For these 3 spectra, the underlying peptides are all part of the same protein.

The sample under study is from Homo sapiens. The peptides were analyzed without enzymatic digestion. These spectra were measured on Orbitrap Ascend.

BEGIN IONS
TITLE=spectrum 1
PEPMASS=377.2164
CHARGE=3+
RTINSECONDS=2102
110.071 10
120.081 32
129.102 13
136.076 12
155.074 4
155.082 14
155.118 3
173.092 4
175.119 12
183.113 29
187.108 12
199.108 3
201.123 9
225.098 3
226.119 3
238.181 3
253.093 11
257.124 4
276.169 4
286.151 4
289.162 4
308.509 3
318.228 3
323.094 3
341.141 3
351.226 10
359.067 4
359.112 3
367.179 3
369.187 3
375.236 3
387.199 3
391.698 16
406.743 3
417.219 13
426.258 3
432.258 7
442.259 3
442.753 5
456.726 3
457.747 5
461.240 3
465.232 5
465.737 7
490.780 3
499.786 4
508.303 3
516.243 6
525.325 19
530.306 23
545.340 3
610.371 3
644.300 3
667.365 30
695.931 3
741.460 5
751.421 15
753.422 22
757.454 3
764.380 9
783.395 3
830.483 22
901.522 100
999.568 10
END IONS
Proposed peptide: EVAERLGVTR
Confidence: 99%
Next best: none in contention
Assignments: y1 at 175.119 | a2 at 201.123 | y2 at 276.169 | y6^2+ at 351.226 | y3 at 375.236 | y7-H2O^2+ at 406.743 | y4 at 432.258 | y8-H2O^2+ at 442.259 | y8-NH3^2+ at 442.753 | y5 at 545.340 | y7 at 830.483 | y8 at 901.522

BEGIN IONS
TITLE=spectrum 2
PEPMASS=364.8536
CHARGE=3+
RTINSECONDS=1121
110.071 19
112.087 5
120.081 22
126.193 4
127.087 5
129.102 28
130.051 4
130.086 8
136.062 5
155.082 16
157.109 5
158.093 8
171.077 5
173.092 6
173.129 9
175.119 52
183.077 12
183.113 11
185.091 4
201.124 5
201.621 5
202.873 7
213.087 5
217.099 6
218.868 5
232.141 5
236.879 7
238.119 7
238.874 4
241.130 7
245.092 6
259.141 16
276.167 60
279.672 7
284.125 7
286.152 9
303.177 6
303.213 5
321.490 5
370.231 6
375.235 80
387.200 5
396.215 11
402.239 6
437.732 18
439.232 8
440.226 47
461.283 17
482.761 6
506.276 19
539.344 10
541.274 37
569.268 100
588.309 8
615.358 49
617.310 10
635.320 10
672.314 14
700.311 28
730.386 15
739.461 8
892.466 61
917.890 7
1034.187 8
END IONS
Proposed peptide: EATREMVTR
Confidence: 99%
Next best: none in contention
Assignments: imm(R-NH3) at 112.087 | y1-H2O at 157.109 | y1-NH3 at 158.093 | a2 at 173.092 | internal VT-CO at 173.129 | y1 at 175.119 | b2-H2O at 183.077 | internal VT-H2O at 183.113 | internal VT at 201.124 | y2-NH3 at 259.141 | y2 at 276.167 | b3-H2O at 284.125 | internal RE at 286.152 | y3 at 375.235 | internal TRE at 387.200 | y6^2+ at 396.215 | y7-H2O^2+ at 437.732 | b4-H2O at 440.226 | y4 at 506.276 | b5-H2O at 569.268 | y5-H2O at 617.310 | y5 at 635.320 | b6-H2O at 700.311 | y7 at 892.466

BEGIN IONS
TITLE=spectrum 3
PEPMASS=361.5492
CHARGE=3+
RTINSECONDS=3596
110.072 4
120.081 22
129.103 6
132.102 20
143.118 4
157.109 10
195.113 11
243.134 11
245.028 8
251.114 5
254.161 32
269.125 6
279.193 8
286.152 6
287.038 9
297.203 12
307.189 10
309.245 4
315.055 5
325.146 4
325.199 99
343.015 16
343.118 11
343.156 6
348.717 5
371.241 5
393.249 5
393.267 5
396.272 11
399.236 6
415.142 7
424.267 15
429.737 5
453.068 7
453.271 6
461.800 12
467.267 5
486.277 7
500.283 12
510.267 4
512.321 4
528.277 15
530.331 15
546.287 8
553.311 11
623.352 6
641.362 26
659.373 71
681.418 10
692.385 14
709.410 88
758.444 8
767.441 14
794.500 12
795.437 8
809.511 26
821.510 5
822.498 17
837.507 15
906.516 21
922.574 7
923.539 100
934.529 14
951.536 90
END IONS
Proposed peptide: RPAVERLEL
Confidence: 99%
Next best: none in contention
Assignments: y1 at 132.102 | y2-H2O at 243.134 | b2 at 254.161 | internal ER at 286.152 | a3 at 297.203 | b3-H2O at 307.189 | b3 at 325.199 | a4 at 396.272 | internal ERL at 399.236 | b4 at 424.267 | b8-H2O^2+ at 467.267 | y4-H2O at 512.321 | internal ERLE at 528.277 | y4 at 530.331 | b5 at 553.311 | y5-H2O at 641.362 | y5 at 659.373 | a6 at 681.418 | b6-NH3 at 692.385 | b6 at 709.410 | y6 at 758.444 | a7 at 794.500 | b7 at 822.498 | a8 at 923.539 | b8 at 951.536

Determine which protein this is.
Microtubule-actin cross-linking factor 1, isoforms 1/2/3/4/5 (MACF1, Q9UPN3).